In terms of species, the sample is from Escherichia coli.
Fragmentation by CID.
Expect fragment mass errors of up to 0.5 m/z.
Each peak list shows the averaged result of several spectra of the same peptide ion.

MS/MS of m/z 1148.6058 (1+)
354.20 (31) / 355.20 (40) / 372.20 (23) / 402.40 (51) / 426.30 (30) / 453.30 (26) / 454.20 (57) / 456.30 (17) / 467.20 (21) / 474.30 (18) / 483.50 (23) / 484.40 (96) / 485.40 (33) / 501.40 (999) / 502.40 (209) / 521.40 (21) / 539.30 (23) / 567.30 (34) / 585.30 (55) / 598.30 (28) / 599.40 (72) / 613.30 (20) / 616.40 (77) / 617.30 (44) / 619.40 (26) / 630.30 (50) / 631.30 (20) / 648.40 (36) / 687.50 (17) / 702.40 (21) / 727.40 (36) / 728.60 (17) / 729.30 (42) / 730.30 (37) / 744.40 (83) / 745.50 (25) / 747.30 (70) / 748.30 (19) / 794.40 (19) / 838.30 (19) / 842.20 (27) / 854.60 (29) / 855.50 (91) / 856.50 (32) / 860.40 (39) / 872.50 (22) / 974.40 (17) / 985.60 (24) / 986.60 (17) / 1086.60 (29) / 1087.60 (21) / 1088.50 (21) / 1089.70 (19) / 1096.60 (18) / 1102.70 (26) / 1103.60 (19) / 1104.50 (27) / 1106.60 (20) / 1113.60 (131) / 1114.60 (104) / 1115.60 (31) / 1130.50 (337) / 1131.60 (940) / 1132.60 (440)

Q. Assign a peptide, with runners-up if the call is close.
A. YIQGADVINR
ID confidence: 99%

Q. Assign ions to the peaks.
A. 484.40 y4-NH3; 485.40 y4-NH3+i; 501.40 y4; 502.40 y4+i; 744.40 y7; 745.50 y7+i; 855.50 y8-NH3; 856.50 y8-NH3+i; 1130.50 prec-H2O; 1131.60 prec-NH3

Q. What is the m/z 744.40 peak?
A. The signal at m/z 744.40 corresponds to y7, namely the last 7 residues (GADVINR), charge 1+.

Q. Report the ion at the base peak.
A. mz=501.40; ion=y4; description=the last 4 residues (VINR), charge 1+

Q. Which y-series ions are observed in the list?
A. y4 and y7.